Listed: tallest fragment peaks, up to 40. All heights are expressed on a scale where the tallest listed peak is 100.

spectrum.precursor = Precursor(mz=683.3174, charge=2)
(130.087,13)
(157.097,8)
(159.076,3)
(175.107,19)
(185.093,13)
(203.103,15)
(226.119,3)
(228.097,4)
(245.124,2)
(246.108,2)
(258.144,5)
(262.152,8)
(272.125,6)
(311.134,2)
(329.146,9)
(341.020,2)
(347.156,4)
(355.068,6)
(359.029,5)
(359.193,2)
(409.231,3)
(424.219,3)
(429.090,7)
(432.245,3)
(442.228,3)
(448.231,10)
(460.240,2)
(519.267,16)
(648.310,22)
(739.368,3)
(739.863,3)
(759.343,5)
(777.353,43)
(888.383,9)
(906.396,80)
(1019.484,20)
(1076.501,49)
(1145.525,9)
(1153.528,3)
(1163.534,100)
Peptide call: TTSGLEEEAWSR
Confidence: 99%
Modifications: none
Mass error: -0.4 ppm
Explained intensity: 88%
Bonds covered: 9 of 11
Measured neutral mass: 1364.620 Da
Fragment matches: 262.15 y2 +SR | 448.23 y3 +W | 519.27 y4 +A | 648.31 y5 +E | 777.35 y6 +E | 906.40 y7 +E | 1019.48 y8 +L | 1076.50 y9 +G | 1163.53 y10 +S | 203.10 b2 +TT | 347.16 b4 +SG | 460.24 b5 +L | 245.12 y2-17 | 759.34 y6-18 | 888.38 y7-18 | 1145.53 y10-18 | 185.09 b2-18 | 272.13 b3-18 | 329.15 b4-18 | 442.23 b5-18 | 175.11 a2 | 432.25 a5 | 228.10 internal TSG-18 | 246.11 internal TSG | 258.14 internal SGL | 359.19 internal TSGL

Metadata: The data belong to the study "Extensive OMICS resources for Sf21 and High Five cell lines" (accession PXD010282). The study's record names Spodoptera frugiperda and Trichoplusia ni. Conditions of this sample: strain: High Five; material: cells; extract: tryptic peptides, high pH reversed-phase prefractionated; method: MaxQuant Andromeda peak list, HCD FTMS. Digest: trypsin. Peaks come from MaxQuant's processed lists, in which most multiply charged fragments are given as 1+.